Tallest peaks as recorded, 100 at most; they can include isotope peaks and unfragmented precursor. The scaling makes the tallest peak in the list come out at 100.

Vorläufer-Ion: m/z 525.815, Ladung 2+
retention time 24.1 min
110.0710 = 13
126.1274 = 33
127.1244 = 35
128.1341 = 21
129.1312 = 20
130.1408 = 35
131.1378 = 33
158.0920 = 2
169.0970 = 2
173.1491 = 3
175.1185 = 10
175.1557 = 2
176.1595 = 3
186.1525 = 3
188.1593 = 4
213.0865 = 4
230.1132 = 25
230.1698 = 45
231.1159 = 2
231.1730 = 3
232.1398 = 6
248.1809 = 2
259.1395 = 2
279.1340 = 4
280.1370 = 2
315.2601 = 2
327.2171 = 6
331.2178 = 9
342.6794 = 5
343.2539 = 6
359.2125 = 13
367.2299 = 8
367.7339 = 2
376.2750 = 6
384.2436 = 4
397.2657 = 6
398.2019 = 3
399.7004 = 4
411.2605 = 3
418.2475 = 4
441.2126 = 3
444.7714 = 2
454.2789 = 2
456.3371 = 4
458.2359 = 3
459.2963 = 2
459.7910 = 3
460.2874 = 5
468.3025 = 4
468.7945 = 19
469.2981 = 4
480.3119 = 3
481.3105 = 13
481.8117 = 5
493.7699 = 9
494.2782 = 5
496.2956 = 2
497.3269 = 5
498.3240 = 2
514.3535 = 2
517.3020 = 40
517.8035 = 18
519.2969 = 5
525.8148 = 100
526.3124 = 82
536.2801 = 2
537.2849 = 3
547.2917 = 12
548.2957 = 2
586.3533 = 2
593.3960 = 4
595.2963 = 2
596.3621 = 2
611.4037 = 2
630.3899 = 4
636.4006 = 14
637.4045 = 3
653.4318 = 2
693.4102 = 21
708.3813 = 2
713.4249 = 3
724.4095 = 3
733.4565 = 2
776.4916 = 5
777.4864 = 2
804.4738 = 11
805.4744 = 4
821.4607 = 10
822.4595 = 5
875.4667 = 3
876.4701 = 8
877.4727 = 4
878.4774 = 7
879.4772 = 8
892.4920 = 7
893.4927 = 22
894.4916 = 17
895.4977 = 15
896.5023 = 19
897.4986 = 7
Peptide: (tmt)-LIHPEGR 0.90
Theoretical neutral mass: 1049.6185 Da | Bonds covered: 5 of 6 | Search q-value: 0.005 | Residues whose order the peaks leave open: P4-E5
Matched peaks: imm(H) = 110.0710, reporter = 126.1274, reporter = 127.1244, reporter = 128.1341, reporter = 129.1312, reporter = 130.1408, reporter = 131.1378, y1-NH3 = 158.0920, y1 = 175.1185, whole tag = 230.1698, whole tag iso1 = 231.1730, y2 = 232.1398, a1 = 315.2601, b1 = 343.2539, y4-NH3 = 441.2126, b2 = 456.3371, y4 = 458.2359, precursor-NH3 2+ = 517.3020, precursor-NH3 2+ iso1 = 517.8035, precursor 2+ = 525.8148, precursor 2+ iso1 = 526.3124, b3 = 593.3960, y5 = 595.2963, y6 = 708.3813

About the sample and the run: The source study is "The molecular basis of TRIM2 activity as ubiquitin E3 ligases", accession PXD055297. Species listed for the study: Homo sapiens and Mus musculus. Sample conditions: method: TMT isobaric labelling, high pH reversed-phase fractionation, nanoLC-MS/MS DDA; fraction: fraction 10. Cleavage enzyme: trypsin. Fragmentation = HCD.